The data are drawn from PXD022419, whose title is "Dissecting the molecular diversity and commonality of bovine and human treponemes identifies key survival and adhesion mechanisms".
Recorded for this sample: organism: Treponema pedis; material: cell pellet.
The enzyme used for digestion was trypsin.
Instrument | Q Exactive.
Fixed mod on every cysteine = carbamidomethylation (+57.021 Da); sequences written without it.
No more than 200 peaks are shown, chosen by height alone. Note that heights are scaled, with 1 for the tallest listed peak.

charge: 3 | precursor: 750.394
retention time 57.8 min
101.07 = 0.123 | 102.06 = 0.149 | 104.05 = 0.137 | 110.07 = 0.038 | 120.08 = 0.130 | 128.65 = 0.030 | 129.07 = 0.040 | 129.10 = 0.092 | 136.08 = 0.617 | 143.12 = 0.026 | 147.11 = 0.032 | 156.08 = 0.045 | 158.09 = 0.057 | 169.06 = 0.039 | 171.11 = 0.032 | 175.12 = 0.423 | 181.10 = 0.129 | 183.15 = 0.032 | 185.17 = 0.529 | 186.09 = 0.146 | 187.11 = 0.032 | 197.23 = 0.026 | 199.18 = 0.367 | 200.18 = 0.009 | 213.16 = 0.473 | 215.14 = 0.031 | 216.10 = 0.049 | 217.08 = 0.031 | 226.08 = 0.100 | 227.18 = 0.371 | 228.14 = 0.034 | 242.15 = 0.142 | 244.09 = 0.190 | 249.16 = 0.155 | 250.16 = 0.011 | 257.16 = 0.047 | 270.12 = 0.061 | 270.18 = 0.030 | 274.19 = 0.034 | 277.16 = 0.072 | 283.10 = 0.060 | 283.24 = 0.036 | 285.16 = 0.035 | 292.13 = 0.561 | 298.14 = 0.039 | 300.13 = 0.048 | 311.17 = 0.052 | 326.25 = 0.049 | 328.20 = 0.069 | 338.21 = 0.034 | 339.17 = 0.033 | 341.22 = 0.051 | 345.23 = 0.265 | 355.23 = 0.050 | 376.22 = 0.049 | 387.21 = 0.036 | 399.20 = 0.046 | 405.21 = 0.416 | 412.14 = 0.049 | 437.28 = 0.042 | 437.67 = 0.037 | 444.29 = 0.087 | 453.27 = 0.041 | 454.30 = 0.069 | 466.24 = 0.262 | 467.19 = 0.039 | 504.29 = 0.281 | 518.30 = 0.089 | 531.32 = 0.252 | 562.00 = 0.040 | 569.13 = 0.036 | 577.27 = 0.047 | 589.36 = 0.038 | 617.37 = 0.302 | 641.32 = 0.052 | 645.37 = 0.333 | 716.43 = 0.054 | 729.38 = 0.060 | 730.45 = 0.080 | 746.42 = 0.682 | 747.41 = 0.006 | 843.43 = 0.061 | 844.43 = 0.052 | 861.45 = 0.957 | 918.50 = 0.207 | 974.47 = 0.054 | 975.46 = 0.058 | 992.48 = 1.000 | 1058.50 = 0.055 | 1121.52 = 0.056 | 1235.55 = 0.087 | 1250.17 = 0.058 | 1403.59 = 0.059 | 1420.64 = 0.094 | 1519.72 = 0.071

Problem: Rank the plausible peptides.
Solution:
1. VIYQLIVGQNEMDTNSVAVR, 99%

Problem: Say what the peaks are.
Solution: y1 (175.12) | y2 (274.19) | y3 (345.23) | y4 (444.29) | y5 (531.32) | y6 (645.37) | y7 (746.42) | y8 (861.45) | y9 (992.48) | y10 (1121.52) | y11 (1235.55) | y13 (1420.64) | y14 (1519.72) | b2 (213.16) | b3 (376.22) | b4 (504.29) | b5 (617.37) | b6 (730.45) | y1-NH3 (158.09) | y2-NH3 (257.16) | y3-NH3 (328.20) | y7-NH3 (729.38) | y8-H2O (843.43) | y9-H2O (974.47) | y9-NH3 (975.46) | a2 (185.17) | VA-CO internal (143.12) | VA internal (171.11) | GQ internal (186.09) | SV internal (187.11) | LI-CO internal (199.18) | TN internal (216.10) | DT internal (217.08) | NE-H2O internal (226.08) | LI internal (227.18) | QL internal (242.15) | NE internal (244.09) | IY-CO internal (249.16) | IVG internal (270.18) | IY internal (277.16) | VGQ internal (285.16) | YQ internal (292.13) | GQN internal (300.13) | LIV internal (326.25) | QLI internal (355.23) | VGQN internal (399.20) | IYQ internal (405.21) | QLIV internal (454.30) | IYQL internal (518.30) | immonium Q (101.07) | immonium E (102.06) | immonium M (104.05) | immonium Y (136.08) | LI-CO internal iso1 (200.18) | IY-CO internal iso1 (250.16) | y7 iso1 (747.41) | y8-H2O iso1 (844.43)

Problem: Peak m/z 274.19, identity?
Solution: Ion: y2. m/z: 274.19. Corresponds to the last 2 residues (VR), charge 1+.

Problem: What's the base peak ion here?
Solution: The identity of the m/z 992.48 peak is y9: the last 9 residues (MDTNSVAVR), charge 1+.

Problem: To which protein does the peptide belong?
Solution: Threonine--tRNA ligase (thrS, S5ZK57, Treponema pedis), residues 515 to 534.